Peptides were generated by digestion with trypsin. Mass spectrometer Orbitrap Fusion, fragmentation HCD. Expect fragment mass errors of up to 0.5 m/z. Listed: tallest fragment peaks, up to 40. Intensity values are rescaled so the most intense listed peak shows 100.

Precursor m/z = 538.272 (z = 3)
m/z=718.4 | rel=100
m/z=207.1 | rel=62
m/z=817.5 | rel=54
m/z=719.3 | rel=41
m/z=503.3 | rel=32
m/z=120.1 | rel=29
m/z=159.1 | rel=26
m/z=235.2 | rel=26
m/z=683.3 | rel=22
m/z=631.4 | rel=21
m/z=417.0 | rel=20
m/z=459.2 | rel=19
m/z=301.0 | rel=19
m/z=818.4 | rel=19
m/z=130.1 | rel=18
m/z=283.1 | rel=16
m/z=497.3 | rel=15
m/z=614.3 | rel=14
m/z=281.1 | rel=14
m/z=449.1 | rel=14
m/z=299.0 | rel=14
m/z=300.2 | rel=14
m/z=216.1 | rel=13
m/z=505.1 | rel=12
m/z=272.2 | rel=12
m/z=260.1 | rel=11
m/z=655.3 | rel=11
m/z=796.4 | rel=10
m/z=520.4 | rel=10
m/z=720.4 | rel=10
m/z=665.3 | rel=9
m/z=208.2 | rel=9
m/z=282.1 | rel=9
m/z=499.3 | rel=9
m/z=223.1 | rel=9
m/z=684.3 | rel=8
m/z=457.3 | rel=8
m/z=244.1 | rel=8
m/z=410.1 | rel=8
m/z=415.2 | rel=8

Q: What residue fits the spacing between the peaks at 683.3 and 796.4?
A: gap=113.1; residue=leucine or isoleucine (L/I); residue mass=113.1

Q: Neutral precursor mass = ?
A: M = (m/z − 1.00728) × 3 = 1611.794 Da.

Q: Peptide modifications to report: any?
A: Negative.

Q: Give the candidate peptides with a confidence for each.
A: SFFDWLVSQNELK
Probability: 99%

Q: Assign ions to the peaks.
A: y2 = 260.1, y4 = 503.3, y5 = 631.4, y6 = 718.4, y7 = 817.5, b2 = 235.2, b4 = 497.3, b5 = 683.3, b6 = 796.4, y1-17 = 130.1, y5-17 = 614.3, b5-18 = 665.3, a2 = 207.1, a5 = 655.3, immonium F = 120.1, immonium W = 159.1, b5 iso1 = 684.3, y6 iso1 = 719.3, y7 iso1 = 818.4

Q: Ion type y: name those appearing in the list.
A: y2, y4, y5, y6 and y7.